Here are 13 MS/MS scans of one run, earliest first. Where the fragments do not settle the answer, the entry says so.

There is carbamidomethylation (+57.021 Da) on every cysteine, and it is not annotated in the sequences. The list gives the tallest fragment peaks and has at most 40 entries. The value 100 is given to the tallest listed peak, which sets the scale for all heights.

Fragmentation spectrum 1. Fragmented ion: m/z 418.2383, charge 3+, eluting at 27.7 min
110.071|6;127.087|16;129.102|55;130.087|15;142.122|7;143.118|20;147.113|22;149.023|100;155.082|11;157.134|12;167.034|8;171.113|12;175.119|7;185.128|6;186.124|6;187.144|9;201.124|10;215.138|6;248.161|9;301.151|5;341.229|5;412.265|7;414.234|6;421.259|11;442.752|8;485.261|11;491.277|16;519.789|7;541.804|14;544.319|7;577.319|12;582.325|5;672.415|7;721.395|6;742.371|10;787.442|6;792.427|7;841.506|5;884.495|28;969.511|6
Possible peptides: {"VALARPPGENTK": 0.99}
Explained peaks:
  129.102 y1-H2O
  130.087 y1-NH3
  143.118 a2
  147.113 y1
  171.113 b2
  248.161 y2
  341.229 int. LAR
  412.265 int. ALAR
  485.261 y9^2
  541.804 y10^2
  577.319 y11^2
  742.371 y7
  969.511 y9

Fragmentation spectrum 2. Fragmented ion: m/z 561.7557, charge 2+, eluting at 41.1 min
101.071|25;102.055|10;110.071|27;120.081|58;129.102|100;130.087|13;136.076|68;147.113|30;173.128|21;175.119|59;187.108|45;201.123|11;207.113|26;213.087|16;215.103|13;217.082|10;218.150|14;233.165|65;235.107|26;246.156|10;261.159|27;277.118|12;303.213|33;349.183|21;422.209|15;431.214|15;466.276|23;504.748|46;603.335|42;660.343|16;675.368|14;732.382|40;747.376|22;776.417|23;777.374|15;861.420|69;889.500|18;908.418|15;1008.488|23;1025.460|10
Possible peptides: {"DVMDNATTQK": 0.90}
Explained peaks:
  101.071 imm(Q)
  129.102 y1-H2O
  130.087 y1-NH3
  147.113 y1
  187.108 a2
  215.103 b2
  777.374 y7
  908.418 y8

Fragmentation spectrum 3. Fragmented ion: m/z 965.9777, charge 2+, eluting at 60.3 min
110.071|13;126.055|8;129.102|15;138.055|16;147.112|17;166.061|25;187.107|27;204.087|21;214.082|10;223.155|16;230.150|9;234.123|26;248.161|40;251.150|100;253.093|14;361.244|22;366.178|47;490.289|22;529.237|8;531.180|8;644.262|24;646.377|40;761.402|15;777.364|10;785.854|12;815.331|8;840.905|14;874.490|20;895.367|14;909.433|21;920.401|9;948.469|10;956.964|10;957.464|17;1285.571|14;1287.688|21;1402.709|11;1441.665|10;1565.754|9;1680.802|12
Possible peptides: {"LHDYDGNNKLDGVEITK": 0.99}
Explained peaks:
  110.071 imm(H)
  129.102 y1-H2O
  147.112 y1
  223.155 a2
  230.150 y2-H2O
  248.161 y2
  251.150 b2
  253.093 int. HD
  361.244 y3
  366.178 b3
  490.289 y4
  529.237 b4
  531.180 int. HDYD
  644.262 b5
  646.377 y6
  761.402 y7
  785.854 b14^2
  815.331 b7
  840.905 y15^2
  874.490 y8
  909.433 y16^2
  956.964 precursor-H2O^2
  957.464 precursor-NH3^2
  1285.571 b11
  1287.688 y12
  1402.709 y13
  1441.665 b13
  1565.754 y14
  1680.802 y15

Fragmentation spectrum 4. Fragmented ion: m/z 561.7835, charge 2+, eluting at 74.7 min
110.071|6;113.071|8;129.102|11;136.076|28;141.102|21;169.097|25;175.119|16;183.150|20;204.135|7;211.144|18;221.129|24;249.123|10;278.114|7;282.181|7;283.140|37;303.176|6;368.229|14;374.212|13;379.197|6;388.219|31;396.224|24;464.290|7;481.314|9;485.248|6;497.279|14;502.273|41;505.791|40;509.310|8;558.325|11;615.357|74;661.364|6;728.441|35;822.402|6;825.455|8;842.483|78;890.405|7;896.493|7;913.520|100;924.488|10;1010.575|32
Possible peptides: {"GMYNVGLPSGK": 0.90}
Explained peaks:
  129.102 y1-H2O
  136.076 imm(Y)
  204.135 y2
  388.219 y4
  558.325 y6

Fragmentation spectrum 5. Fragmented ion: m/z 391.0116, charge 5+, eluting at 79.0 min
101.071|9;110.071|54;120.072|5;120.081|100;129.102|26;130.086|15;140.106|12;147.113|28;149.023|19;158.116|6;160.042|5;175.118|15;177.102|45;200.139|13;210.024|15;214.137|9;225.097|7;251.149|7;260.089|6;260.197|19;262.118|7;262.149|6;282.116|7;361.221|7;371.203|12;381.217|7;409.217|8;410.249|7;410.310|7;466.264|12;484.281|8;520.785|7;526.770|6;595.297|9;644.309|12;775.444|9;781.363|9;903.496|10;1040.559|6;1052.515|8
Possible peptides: {"AGFNLHSAIHQFRPDIK": 0.90}
Explained peaks:
  101.071 a2
  110.071 imm(H)
  120.081 imm(F)
  129.102 y1-H2O
  130.086 y1-NH3
  147.113 y1
  225.097 int. HS
  251.149 int. LH
  260.197 y2
  262.118 int. FN
  409.217 int. LHSA
  520.785 y8^2
  775.444 y6
  781.363 b8-NH3
  903.496 y7
  1040.559 y8

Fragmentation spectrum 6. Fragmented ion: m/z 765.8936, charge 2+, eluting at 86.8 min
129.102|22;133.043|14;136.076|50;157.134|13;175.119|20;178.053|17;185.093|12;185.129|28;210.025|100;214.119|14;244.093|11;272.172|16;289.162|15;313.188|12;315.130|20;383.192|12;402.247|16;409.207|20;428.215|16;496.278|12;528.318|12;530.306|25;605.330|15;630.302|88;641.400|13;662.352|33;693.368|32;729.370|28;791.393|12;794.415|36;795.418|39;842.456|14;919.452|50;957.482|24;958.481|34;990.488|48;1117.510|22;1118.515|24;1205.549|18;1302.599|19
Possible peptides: {"IAENLAGAEGPVFDK": 0.99}
Explained peaks:
  129.102 y1-H2O
  157.134 a2
  185.129 b2
  313.188 int. LAGA
  315.130 int. AEN
  383.192 int. EGPV
  409.207 y3
  428.215 b4
  605.330 y5
  662.352 y6
  791.393 y7
  919.452 y9
  990.488 y10

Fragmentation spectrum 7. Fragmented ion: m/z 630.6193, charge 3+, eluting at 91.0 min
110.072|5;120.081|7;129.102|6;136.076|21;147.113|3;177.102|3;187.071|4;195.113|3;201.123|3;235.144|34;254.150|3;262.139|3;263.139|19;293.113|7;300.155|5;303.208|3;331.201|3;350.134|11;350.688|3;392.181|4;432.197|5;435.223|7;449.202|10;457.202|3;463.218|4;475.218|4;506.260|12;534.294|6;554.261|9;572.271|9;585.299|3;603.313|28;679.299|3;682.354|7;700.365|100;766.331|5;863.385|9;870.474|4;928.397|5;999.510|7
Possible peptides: {"DLMTHCLGVPSNQMMR": 0.90}
Explained peaks:
  110.072 imm(H)
  201.123 a2
  432.197 y7^2
  679.299 y5
  766.331 y6
  863.385 y7
  928.397 b8
Looks chimeric with: VYEGIPPPFDK (2+), giving y1 147.113, y2 262.139, b2 263.139, b3 392.181, b4 449.202, y4 506.260, y5 603.313, y6 700.365, y8 870.474, y9 999.510

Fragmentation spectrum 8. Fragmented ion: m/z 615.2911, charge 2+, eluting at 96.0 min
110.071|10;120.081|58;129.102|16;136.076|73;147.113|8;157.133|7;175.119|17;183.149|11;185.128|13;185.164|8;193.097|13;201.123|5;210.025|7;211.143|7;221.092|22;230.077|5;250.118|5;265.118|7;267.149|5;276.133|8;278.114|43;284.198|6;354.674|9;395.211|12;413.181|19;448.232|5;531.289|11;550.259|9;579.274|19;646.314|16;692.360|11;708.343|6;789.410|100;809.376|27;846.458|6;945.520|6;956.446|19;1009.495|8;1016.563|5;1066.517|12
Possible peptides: {"YGGFPIM(+15.99)CLR": 0.95}
Explained peaks:
  120.081 imm(F)
  136.076 imm(Y)
  175.119 y1
  183.149 int. PI-CO
  193.097 a2
  211.143 int. PI
  221.092 b2
  250.118 a3
  278.114 b3
  448.232 y3
  1009.495 y8
  1066.517 y9

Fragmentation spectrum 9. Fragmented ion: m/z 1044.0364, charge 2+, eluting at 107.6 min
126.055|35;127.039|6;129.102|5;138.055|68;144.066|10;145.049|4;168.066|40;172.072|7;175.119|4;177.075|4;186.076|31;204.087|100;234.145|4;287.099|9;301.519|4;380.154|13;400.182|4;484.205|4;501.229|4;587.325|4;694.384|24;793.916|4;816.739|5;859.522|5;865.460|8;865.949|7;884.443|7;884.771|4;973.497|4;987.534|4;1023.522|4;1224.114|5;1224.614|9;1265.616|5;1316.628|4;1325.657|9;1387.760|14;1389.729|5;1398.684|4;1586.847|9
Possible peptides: {"NGDLTPSTNEQASVLNLVSK": 0.90}
Explained peaks:
  129.102 y1-H2O
  172.072 b2
  234.145 y2
  287.099 b3
  400.182 b4
  484.205 b5-NH3
  501.229 b5
  793.916 y15^2
  859.522 y8
  1586.847 y15

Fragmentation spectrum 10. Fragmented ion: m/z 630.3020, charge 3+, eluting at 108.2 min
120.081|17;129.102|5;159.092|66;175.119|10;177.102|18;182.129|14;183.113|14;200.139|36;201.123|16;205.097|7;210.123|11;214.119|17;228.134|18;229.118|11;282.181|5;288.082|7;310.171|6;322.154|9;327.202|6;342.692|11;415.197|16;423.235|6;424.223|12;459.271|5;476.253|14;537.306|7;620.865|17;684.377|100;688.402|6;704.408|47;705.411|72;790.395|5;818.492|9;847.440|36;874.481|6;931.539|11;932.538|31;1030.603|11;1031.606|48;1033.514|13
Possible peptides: {"GFGFVEFESVEDAEKAK": 0.60, "other": 0.40}
Explained peaks:
  120.081 imm(F)
  129.102 y1-H2O
  177.102 a2
  200.139 y2-H2O
  201.123 y2-NH3
  205.097 b2
  790.395 y7
Looks chimeric with: QVVNIPSFVVR (2+), giving y1 175.119, b2 228.134, b3 327.202, y6 704.408, y8 931.539, y9 1030.603

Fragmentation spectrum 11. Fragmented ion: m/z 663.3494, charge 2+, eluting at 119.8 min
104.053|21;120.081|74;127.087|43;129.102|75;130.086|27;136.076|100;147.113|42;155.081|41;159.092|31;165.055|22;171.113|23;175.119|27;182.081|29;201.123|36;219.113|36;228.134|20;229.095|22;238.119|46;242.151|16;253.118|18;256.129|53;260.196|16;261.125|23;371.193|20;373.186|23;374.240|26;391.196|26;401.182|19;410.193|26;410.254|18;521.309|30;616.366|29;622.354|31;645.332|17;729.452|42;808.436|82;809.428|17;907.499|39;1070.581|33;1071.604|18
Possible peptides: {"GPTYVWTFNLK": 0.99}
Explained peaks:
  120.081 imm(F)
  127.087 a2
  129.102 y1-H2O
  130.086 y1-NH3
  136.076 imm(Y)
  147.113 y1
  155.081 b2
  159.092 imm(W)
  228.134 a3
  238.119 b3-H2O
  256.129 b3
  260.196 y2
  374.240 y3
  401.182 b4-H2O
  521.309 y4
  622.354 y5
  808.436 y6
  907.499 y7

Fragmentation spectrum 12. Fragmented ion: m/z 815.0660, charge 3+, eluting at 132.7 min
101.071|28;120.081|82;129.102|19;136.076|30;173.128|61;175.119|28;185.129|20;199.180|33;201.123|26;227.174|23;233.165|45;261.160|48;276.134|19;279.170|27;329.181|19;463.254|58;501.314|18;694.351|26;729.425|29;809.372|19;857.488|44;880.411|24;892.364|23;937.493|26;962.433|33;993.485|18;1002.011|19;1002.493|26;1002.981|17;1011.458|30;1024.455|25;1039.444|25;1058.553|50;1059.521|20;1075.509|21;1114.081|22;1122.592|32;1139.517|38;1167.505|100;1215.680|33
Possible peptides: {"ILFSNKEELQETMADFGISDR": 0.90}
Explained peaks:
  101.071 imm(Q)
  120.081 imm(F)
  175.119 y1
  199.180 a2
  227.174 b2
  694.351 y6
  809.372 y7
  880.411 y8
  1011.458 y9

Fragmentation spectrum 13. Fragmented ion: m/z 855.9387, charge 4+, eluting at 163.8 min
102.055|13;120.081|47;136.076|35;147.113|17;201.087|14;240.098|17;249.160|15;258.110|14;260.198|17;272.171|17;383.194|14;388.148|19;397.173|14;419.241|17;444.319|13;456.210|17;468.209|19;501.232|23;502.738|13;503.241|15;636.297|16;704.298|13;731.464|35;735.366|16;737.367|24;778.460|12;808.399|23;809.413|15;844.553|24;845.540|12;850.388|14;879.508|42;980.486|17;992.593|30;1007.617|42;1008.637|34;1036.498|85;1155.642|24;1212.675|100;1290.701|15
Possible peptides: {"LGGGMHGLGQGAPPSDAPAVDTAEQVYISSLALLK": 0.60, "other": 0.40}
Explained peaks:
  102.055 imm(E)
  136.076 imm(Y)
  147.113 y1
  260.198 y2
  383.194 int. PAVD
  397.173 int. PPSD
  444.319 y4
  468.209 int. PPSDA
  731.464 y7
  844.553 y8
  1007.617 y9
  1036.498 b12

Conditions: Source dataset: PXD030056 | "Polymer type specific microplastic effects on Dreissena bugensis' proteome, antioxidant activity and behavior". Sample source (organism): Dreissena rostriformis bugensis. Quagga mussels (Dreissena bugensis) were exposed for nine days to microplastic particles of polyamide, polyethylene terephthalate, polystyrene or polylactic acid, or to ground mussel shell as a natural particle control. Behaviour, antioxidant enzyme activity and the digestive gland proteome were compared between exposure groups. The sample: material: digestive gland. The enzyme used for digestion was trypsin. The instrument used was Q Exactive HF-X.